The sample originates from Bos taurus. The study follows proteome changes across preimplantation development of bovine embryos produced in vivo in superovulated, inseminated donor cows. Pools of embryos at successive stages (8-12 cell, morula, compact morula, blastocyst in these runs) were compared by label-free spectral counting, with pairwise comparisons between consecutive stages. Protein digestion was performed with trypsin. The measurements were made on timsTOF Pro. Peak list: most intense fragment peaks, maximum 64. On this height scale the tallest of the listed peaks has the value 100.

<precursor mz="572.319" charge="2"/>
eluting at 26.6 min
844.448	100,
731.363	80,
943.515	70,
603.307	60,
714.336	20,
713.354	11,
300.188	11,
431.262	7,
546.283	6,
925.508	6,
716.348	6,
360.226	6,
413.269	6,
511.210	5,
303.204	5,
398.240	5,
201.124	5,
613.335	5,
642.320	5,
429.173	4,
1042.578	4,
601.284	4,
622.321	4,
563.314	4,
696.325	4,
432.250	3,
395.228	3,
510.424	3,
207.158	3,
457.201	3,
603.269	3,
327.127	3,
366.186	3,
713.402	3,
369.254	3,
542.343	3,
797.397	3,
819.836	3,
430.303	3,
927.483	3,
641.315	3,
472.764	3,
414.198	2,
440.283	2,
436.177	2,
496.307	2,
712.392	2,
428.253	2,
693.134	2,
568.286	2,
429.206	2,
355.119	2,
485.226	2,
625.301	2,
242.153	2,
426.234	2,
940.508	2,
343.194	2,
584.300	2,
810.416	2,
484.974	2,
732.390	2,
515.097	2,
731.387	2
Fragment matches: y3 +VGK 303.204, y4 +G 360.226, y5 +A 431.262, y6 +D 546.283, y7 +G 603.307, y8 +Q 731.363, y8^2 366.186, y9 +L 844.448, y10 +V 943.515, y11 +V 1042.578, b2 +TV 201.124, b3 +V 300.188, b4 +L 413.269, b10 940.508, y4-NH3 343.194, y8-H2O 713.354, y8-NH3 714.336, y10-H2O 925.508, p-H2O^2 563.314, int(VLQG) 398.240, int(LQGD) 414.198, int(VVLQ) 440.283
Likeliest peptide: TVVLQGDAGVGK
Posterior probability: 0.99
PTMs: none; Chemical formula: C49H86N14O17; Monoisotopic mass: 1142.6295 Da; Cleavages seen: 10 of 11; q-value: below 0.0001; Source protein: NLR family pyrin domain containing 8 (NLRP8, E1BL33); Organism: Bos taurus; Measured neutral mass: 1142.623 Da; Order not shown by the fragments: G11-K12